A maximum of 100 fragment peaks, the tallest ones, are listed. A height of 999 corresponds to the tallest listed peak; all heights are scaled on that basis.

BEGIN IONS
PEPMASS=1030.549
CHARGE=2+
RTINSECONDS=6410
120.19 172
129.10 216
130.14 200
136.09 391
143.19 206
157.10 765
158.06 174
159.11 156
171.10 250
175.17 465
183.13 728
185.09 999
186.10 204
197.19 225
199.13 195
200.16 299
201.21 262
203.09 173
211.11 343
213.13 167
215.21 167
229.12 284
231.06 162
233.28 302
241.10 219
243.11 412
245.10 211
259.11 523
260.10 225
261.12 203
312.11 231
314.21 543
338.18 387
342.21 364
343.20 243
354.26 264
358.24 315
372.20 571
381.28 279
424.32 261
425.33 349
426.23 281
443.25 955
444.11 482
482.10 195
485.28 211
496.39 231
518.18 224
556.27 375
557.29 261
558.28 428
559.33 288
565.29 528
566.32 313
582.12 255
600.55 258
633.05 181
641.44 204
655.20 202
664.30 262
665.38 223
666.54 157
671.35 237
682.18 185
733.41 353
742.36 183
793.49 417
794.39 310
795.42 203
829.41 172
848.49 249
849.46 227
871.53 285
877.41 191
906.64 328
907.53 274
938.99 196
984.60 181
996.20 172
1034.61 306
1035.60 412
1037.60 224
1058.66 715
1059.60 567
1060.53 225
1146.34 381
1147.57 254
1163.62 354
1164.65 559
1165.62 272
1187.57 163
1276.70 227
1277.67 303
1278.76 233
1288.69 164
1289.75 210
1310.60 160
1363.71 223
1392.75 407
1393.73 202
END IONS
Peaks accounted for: 175.17: y1 +R; 338.18: y2 +Y; 565.29: y4 +NI; 664.30: y5 +V; 793.49: y6 +E; 906.64: y7 +L; 1034.61: y8 +Q; 1163.62: y9 +E; 1276.70: y10 +L; 185.09: b2 +AI; 314.21: b3 +E; 443.25: b4 +E; 556.27: b5 +I; 641.44: a6; 157.10: a2 or y1-H2O; 136.09: immonium Y
Call: AIEEILDLEQLEVNIYR 99%
Modified residues: none | Molecular formula: C92H150N22O31 | Calculated mass: 2059.0837 Da | Share of listed intensity explained: 25% | Bonds covered: 13 of 16 | Species: Mycolicibacterium smegmatis | Observed mass: 2059.083 Da | Order not shown by the fragments: A1-I2, L6-D7, N14-I15

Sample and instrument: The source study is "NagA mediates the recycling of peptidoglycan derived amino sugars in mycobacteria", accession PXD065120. Sample species: Mycolicibacterium smegmatis. Sample details: material: whole cells; medium: Middlebrook 7H9; time: mid-exponential phase (OD600 0.8); genotype: wild type. Digestion protease: trypsin. Instrument used: Orbitrap Fusion. Fragment m/z values are accurate only to about 0.5.